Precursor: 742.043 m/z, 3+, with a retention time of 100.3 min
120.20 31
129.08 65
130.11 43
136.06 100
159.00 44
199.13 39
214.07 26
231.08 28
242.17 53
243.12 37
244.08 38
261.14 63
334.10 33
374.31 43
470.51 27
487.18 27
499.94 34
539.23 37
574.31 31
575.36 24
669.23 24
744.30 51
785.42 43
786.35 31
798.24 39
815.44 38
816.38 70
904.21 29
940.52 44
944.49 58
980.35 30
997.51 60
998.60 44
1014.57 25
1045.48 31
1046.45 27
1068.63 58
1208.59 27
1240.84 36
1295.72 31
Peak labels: y2 +NK 261.14, y3 +L 374.31, y4 +I 487.18, y5 +S 574.31, y7 +LQ 815.44, y8 +E 944.49, y9 +T 1045.48, y10 +Y 1208.59, y11 +S 1295.72, b2 +QL 242.17, b8 816.38, y1-H2O 129.08, b6-NH3 539.23, b7-H2O 669.23, b10-H2O^2 499.94, a2 214.07, immonium Y 136.06
Putative peptide: QLAGADMEISYTELQSILNK [almost certain, 99%]
PTMs: none | Theoretical neutral mass: 2223.1093 Da | Matched intensity: 47% | Observed mass: 2223.107 Da | Order not fixed by the main ion series: Q1-L2, A3-E8, L14-Q15, N19-K20

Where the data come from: The origin of the sample is Xenopus laevis. Sample details: material: egg extract; extract: biotinylated H3.3 N-terminal tail peptide pull-down, streptavidin beads. The digestion used trypsin. Peptides were fragmented with HCD and the spectra were recorded on Orbitrap Fusion. MS2 resolution: low (0.5 m/z tolerance).